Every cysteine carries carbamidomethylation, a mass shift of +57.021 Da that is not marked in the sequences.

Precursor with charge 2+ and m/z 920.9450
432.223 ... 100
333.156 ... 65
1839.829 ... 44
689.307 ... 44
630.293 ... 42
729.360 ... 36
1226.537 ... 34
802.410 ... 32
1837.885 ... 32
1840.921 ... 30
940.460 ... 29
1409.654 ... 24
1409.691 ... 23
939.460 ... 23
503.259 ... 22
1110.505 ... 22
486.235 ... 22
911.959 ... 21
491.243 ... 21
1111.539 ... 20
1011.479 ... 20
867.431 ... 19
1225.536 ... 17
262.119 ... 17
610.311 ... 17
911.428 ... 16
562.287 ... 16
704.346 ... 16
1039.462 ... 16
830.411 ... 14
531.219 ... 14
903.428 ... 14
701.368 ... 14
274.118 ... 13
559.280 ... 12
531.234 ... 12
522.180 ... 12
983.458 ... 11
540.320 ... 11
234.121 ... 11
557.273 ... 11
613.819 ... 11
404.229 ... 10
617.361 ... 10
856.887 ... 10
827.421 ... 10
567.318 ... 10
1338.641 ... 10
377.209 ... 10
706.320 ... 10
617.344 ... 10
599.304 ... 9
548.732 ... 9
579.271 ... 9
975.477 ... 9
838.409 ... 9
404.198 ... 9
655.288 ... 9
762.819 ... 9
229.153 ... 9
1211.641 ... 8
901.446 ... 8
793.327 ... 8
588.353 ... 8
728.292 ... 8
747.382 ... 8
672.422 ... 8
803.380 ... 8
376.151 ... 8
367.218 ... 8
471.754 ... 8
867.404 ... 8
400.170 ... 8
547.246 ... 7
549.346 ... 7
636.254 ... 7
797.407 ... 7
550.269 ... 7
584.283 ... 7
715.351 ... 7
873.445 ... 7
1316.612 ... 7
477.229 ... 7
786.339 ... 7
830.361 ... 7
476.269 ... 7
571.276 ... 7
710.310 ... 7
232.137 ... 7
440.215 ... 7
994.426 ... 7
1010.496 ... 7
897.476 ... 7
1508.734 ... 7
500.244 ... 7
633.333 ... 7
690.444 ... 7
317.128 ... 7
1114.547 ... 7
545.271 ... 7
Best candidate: NFAVALDAGDYAAASQEK
Chance of being right: 99%
Modified residues: none; Elemental formula: C80H121N21O29; Precursor error: +6.3 ppm; Share of listed intensity explained: 32%; From protein: Protein kes1 (kes1, O74178); Residues: 316-333; Stretches of unproven order: N1-F2, G9-D10, S15-K18
Assignments: a2 at 234.121; b2 at 262.119; b3 at 333.156; a4 at 404.229; b4 at 432.223; b5-NH3 at 486.235; y4 at 491.243; b5 at 503.259; y11-NH3 2+ at 547.246; y5 at 562.287; y6 at 633.333; y7 at 704.346; b8 at 802.410; y8 at 867.431; y10 at 1039.462; y11 at 1110.505; y12 at 1225.536; y13 at 1338.641; y14 at 1409.654; y15 at 1508.734

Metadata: Organism: Schizosaccharomyces pombe 927. Experimental condition: material: mitochondria; extract: anti-cMyc immunoprecipitate. Proteins were cut into peptides with trypsin. Note that the instrument was timsTOF Pro.